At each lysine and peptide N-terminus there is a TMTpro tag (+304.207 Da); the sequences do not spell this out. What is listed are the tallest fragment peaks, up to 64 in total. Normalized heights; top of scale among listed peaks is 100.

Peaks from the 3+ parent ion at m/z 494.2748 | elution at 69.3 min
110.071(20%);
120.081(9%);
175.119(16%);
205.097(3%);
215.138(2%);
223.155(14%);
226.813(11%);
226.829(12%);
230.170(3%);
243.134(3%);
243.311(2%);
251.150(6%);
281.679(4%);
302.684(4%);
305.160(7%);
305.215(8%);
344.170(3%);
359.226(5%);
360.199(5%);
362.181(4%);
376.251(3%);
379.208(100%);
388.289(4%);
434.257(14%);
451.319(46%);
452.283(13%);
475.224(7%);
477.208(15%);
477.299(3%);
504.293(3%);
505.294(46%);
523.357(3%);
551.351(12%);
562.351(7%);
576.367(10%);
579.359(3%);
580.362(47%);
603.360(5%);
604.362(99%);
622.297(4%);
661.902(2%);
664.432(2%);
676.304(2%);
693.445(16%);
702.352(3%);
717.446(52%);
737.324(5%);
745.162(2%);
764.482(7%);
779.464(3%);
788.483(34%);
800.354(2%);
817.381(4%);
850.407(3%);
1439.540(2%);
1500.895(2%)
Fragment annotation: imm(F) at 120.081 | y1 at 175.119 | cleaved tag at 305.215 | y3 at 360.199 | b1 at 452.283 | y4 at 475.224 | a2 at 523.357 | b2 at 551.351 | b3 at 664.432 | y6 at 702.352 | b4 at 779.464 | y7-NH3 at 800.354 | y7 at 817.381
Top candidate: FVIDNIDNAR 0.90
Elemental formula: C59[13C]7H106N16[15N]2O20; Monoisotopic mass: 1479.8006 Da; Backbone bonds with an ion: 7 of 9; Taxon: Bdellovibrio bacteriovorus; Observed mass: 1479.803 Da

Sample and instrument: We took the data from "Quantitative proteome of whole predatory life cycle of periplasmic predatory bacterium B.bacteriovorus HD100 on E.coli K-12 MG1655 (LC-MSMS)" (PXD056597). The sample derives from Bdellovibrio bacteriovorus HD100. Sample conditions: strain: HD100 and K-12 MG1655; material: cell pellet; genotype: wild type; medium: Ca/HEPES buffer. The peptides come from proteins digested with trypsin. Recorded on Orbitrap Fusion Lumos.